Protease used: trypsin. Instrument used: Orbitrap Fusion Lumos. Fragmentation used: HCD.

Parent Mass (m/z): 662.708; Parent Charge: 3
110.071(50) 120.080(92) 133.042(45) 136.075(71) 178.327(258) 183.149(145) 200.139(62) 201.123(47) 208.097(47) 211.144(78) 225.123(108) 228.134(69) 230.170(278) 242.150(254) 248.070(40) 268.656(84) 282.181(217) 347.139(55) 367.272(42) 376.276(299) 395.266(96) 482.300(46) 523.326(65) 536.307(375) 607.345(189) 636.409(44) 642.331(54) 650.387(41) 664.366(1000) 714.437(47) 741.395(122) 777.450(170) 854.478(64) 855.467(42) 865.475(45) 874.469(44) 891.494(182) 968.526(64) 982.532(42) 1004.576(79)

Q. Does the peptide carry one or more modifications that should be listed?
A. Yes. What should be reported: carbamidomethylation on C8, carbamidomethylation on C15 and a TMT 6/10/11-plex tag on K16.

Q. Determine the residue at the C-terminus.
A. Residue: lysine (K).

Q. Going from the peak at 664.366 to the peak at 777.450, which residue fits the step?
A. Subtraction gives 113.084, which matches the residue mass of leucine or isoleucine (L/I) (113.084).

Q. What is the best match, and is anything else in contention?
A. LQPIALSC[Carbamidomethyl]VLNIGAC[Carbamidomethyl]K[TMT6plex]
Assignment confidence: almost certain

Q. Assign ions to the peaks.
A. 664.366: y_4, 536.307: y_2, 376.276: y_1, 230.170: cleaved tag, 242.150: b_2, 282.181: int(PIA), 607.345: y_3, 891.494: y_6, 777.450: y_5, 183.149: int(PI-28), 225.123: b_2-17, 395.266: int(PIAL), 268.656: y_2^2, 1004.576: y_7, 211.144: int(PI), 228.134: int(LN), 523.326: b_5, 200.139: int(LN-28), 347.139: int(SC[Carbamidomethyl]V), 642.331: int(PIALSC[Carbamidomethyl]), 201.123: int(LS), 482.300: int(PIALS), 133.042: Imm-C(cam), 874.469: y_6-17, 636.409: b_6, 982.532: b_9, 248.070: int(SC[Carbamidomethyl])

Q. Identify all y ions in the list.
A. y1, y2, y3, y4, y5, y6 and y7.

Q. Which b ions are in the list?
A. b2, b5, b6 and b9.